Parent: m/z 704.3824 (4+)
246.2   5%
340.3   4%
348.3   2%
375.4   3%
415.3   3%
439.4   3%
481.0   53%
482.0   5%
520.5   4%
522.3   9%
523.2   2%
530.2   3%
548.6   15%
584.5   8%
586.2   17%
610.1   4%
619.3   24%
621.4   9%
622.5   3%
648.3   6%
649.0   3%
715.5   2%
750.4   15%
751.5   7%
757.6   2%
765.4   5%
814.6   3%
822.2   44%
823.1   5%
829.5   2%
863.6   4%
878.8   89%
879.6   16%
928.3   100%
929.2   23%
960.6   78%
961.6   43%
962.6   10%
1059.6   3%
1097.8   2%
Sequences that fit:
1. (itraq8)-GVRPDPLQQW(diox)ELVPIEVFEAR (90%)
Modifications: an iTRAQ 8-plex tag on the N-terminus and dioxidation on W10
Backbone bonds with an ion: 14 of 20
Annotated peaks:
y2 +AR 246.2
y3 +E 375.4
y4 +F 522.3
y5 +V 621.4
y6 +E 750.4
y7 +I 863.6
y8 +P 960.6
y8^2 481.0
y9 +V 1059.6
b5 829.5
b5^2 415.3
b7^2 +PL 520.5
b8^2 +Q 584.5
b9^2 +Q 648.3
b10^2 +W(diox) 757.6
b11^2 +E 822.2
b12^2 +L 878.8
b13^2 +V 928.3
y4+i 523.2
y5+i 622.5
y8+i 961.6

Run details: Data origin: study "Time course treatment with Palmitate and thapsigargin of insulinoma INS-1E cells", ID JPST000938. The origin of the sample is Rattus rattus. The sample: material: INS-1E insulinoma cells; strain: INS-1E. The digest was prepared with trypsin. Spectra were acquired by CID fragmentation; the instrument was LTQ Orbitrap Velos. Fragment masses are of low resolution, good to about 0.5 m/z.